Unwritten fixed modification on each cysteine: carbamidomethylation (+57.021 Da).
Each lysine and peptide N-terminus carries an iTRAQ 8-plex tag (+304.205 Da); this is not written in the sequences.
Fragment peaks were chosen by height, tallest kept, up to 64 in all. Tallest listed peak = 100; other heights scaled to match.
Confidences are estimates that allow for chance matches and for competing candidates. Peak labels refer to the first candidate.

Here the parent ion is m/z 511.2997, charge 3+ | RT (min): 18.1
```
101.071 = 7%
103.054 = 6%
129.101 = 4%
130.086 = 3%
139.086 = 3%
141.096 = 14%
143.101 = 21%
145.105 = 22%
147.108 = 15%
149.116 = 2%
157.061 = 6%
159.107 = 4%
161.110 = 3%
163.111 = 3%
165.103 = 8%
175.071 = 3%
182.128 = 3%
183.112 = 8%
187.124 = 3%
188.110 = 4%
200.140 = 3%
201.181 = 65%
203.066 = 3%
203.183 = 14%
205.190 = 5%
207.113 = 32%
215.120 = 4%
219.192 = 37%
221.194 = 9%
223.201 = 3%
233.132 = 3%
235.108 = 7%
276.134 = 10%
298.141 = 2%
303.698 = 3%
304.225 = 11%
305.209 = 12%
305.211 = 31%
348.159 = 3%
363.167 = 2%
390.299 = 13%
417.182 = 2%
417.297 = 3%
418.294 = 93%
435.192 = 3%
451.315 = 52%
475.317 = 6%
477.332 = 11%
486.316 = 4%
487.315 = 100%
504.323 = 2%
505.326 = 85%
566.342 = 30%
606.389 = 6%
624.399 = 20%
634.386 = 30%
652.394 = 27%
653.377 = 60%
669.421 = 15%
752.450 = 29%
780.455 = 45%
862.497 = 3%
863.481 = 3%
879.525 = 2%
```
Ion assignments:
mz,ion
451.32,y(1) +K
566.34,y(2) +D
653.38,y(3) +S
418.29,b(1) +L
505.33,b(2) +S
652.39,b(3) +F
780.46,b(4) +Q
879.53,b(5) +V
863.48,y(5)-NH3
487.32,b(2)-H2O
634.39,b(3)-H2O
862.50,b(5)-NH3
390.30,a(1)
477.33,a(2)
624.40,a(3)
175.07,internal SD-CO
203.07,internal SD
207.11,internal SF-CO
235.11,internal SF
276.13,internal FQ
363.17,internal SFQ
101.07,imm(Q)
305.21,cleaved tag
Sequences that fit:
#1 LSFQVSDK	99%
Modified residues: only the fixed ones
Share of listed intensity explained: 64%
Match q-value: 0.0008
Neutral mass: 1530.877 Da

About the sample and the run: Taxon: Arachis hypogaea. Conditions of this sample: run type: fraction series; material: shell; extract: high-pH reversed-phase peptide fraction; itraq channels: mixed treatment conditions. Protease used: trypsin. Spectrometer: TripleTOF 5600.